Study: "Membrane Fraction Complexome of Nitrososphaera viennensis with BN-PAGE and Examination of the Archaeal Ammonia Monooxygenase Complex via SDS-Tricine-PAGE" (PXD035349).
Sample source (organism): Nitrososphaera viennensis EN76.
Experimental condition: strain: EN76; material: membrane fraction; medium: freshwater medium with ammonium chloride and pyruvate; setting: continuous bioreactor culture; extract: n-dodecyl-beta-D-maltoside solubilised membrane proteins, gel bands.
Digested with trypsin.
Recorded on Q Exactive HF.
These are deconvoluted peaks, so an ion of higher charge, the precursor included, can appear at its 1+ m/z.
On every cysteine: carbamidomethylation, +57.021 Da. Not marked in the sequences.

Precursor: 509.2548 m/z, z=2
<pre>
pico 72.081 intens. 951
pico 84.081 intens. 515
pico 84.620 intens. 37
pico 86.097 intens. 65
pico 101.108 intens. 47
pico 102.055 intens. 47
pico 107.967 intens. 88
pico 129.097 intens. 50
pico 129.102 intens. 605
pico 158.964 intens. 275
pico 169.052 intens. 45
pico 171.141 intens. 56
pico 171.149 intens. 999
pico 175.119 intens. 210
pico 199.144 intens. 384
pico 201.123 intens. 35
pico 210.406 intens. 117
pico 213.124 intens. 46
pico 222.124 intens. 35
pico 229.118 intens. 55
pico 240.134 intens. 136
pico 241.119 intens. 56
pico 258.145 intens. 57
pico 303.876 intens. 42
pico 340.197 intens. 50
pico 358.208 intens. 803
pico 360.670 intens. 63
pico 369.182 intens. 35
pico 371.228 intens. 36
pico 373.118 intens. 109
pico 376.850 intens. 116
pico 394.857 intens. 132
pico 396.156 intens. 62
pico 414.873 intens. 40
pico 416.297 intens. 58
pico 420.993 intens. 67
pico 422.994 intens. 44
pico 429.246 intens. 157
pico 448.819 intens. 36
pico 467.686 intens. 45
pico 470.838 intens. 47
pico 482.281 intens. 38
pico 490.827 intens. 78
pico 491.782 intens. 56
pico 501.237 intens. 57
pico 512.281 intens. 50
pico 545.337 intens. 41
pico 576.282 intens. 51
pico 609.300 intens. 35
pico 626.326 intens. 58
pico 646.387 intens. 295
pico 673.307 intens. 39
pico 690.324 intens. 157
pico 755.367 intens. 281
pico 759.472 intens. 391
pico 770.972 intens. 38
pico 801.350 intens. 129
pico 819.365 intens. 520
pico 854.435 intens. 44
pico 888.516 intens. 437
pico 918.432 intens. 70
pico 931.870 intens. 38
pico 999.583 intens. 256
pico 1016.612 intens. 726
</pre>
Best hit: VVENM[Oxidation]APGGK
P(correct): 0.99
PTMs: oxidation on M5
Precursor error: -1.0 ppm
Bonds covered: 6 of 9
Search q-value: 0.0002
Order not shown by the fragments: P7-K10
Peak annotations: y4 (358.208), y5 (429.246), y6 (576.282), y7 (690.324), y8 (819.365), y9 (918.432), b2 (199.144), y1-H2O (129.102), y4-H2O (340.197), y6-CH4SO (512.281), y7-CH4SO (626.326), y8-CH4SO (755.367), y8-H2O (801.350), y9-CH4SO (854.435), a2 (171.149), imm(V) (72.081), imm(K-NH3) (84.081), imm(K) (101.108), imm(E) (102.055)